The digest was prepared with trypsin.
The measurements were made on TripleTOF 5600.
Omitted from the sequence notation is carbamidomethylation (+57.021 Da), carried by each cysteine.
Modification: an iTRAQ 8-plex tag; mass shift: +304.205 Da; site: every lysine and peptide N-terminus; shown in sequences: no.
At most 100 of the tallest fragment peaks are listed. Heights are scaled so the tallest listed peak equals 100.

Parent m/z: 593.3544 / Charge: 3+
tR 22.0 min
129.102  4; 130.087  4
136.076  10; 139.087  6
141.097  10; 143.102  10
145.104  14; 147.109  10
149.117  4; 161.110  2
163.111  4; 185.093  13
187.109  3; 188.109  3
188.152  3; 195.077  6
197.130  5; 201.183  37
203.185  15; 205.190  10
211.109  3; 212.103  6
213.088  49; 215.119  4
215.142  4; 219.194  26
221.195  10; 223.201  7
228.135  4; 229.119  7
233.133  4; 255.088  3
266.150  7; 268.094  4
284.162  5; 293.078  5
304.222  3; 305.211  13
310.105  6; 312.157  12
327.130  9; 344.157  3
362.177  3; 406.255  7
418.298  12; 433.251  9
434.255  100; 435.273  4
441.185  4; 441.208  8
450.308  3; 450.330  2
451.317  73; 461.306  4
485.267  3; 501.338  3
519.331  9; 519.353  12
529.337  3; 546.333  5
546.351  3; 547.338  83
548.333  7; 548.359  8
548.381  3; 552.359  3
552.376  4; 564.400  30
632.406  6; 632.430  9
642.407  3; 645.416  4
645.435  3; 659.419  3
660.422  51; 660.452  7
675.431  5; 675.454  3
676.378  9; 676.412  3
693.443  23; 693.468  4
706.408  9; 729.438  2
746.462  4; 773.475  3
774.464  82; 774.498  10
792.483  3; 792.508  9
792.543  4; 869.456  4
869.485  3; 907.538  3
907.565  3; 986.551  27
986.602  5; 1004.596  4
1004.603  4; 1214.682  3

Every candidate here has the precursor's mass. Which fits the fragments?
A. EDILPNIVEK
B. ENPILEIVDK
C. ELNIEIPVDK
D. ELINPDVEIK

Selected: D, ELINPDVEIK. The number of matched b and y ions is 4 for A, 3 for B, 5 for C and 11 for D.

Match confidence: very high
Fragment ions: 185.093 is internal-PD-CO, 211.109 is internal-VE-H2O, 212.103 is internal-NP, 213.088 is internal-PD, 228.135 is internal-IN, 229.119 is internal-VE, 305.211 is cleaved tag, 312.157 is internal-PDV, 327.130 is internal-NPD, 406.255 is a1, 434.255 is b1, 451.317 is y1, 547.338 is b2, 564.400 is y2, 632.430 is a3, 642.407 is b3-H2O, 660.422 is b3, 675.431 is y3-H2O, 676.412 is y3-NH3, 693.443 is y3, 774.464 is b4, 774.498 is y4-H2O, 792.508 is y4, 907.538 is y5, 986.551 is b6, 1004.596 is y6, 1214.682 is y8-NH3